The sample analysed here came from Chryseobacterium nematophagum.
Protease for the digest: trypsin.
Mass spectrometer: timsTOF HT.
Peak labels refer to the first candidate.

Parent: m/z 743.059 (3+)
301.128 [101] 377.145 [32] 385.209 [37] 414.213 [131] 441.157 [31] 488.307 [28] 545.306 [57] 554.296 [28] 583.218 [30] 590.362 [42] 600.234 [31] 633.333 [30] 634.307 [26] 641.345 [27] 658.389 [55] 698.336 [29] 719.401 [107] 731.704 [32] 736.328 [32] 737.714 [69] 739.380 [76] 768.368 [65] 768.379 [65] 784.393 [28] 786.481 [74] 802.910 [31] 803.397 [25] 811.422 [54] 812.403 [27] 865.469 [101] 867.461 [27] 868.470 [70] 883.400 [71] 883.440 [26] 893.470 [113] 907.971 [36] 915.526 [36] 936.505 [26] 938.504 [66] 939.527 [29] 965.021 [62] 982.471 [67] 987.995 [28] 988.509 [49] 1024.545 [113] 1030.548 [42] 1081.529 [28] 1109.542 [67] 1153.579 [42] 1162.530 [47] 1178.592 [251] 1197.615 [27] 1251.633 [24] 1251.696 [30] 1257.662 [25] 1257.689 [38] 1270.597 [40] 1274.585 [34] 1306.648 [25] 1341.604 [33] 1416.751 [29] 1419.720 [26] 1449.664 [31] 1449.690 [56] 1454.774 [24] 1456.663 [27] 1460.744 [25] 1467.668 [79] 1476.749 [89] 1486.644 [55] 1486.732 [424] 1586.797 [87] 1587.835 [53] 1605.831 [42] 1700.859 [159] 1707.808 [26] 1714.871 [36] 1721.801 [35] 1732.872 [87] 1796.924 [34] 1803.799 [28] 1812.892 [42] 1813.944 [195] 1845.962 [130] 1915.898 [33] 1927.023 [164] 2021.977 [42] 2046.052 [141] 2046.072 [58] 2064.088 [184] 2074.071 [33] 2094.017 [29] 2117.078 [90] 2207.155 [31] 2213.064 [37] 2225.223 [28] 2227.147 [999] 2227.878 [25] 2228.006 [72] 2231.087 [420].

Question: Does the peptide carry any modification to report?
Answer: No, there is none to report.

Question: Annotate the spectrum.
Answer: {"y4": 545.306, "y5 +L": 658.389, "y6 +K": 786.481, "y7 +E": 915.526, "y8 +D": 1030.548, "y10 +NL": 1257.689, "y14": 1586.797, "y15 +N": 1700.859, "y16 +I": 1813.944, "y17 +L": 1927.023, "y18 +H": 2064.088, "b2 +YH": 301.128, "b3 +L": 414.213, "b5 +IN": 641.345, "b7 +GN": 812.403, "b8 +A": 883.440, "b11 +SNL": 1197.615, "y16-NH3": 1796.924, "y18-H2O": 2046.072, "prec": 2227.147}

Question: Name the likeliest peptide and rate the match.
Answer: YHLINGNASNLDEKLEQIR, 0.99

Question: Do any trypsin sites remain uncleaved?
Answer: 1 (after K14).

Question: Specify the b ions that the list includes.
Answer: b2, b3, b5, b7, b8 and b11.

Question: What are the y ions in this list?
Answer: y4, y5, y6, y7, y8, y10, y14, y15, y16, y17 and y18.